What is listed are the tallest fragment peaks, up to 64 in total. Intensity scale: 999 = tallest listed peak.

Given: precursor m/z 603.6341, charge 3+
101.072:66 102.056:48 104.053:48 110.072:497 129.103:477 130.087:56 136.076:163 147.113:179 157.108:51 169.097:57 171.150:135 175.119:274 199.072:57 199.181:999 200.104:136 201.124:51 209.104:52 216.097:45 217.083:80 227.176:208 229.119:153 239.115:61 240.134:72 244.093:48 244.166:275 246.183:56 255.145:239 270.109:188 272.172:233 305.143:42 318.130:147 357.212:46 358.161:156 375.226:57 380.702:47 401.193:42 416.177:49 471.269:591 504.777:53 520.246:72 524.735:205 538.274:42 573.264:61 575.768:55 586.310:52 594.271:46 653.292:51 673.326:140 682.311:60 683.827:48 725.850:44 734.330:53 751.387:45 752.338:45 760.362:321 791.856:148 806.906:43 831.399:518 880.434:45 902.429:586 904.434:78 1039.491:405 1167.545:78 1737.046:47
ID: LLDTAQQHAASSDAQPR [99%]
Modified residues: none; Calculated mass: 1807.8813 Da; Precursor mass error: -0.5 ppm; Explained intensity: 65%; Backbone bonds with an ion: 11 of 16; From protein: Syntaxin 5 (NCU01907, Q7SH99); Location: 33-49; Precursor neutral mass: 1807.880 Da; Order taken from the database: D3-T4, A5-Q6, S12-D13, A14-Q15
What each peak is: immonium Q = 101.072 | immonium H = 110.072 | y1-H2O = 157.108 | y1 = 175.119 | internal-DT-H2O = 199.072 | a2 = 199.181 | internal-AQ = 200.104 | internal-LD-CO = 201.124 | internal-HA = 209.104 | internal-DT = 217.083 | b2 = 227.176 | internal-LD = 229.119 | y2-NH3 = 255.145 | y2 = 272.172 | internal-DTAQ = 416.177 | y4 = 471.269 | y10++ = 520.246 | y11-NH3++ = 575.768 | y6 = 673.326 | y13++ = 683.827 | y14-NH3++ = 725.850 | y7 = 760.362 | y15++ = 791.856 | y8 = 831.399 | y9 = 902.429 | y10 = 1039.491 | y11 = 1167.545

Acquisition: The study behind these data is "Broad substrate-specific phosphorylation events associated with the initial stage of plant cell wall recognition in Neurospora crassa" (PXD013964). Organism: Neurospora crassa. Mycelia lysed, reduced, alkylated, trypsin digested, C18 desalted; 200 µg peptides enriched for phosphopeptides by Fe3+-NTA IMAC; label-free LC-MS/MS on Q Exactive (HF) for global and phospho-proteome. Sample conditions: strain: FGSC 2489; genotype: wild type; medium: Vogel's salts, pre-grown on 2% sucrose; treatment: D-xylose; dose: 2 mM; time: 2 minute. Proteins were cut into peptides with trypsin.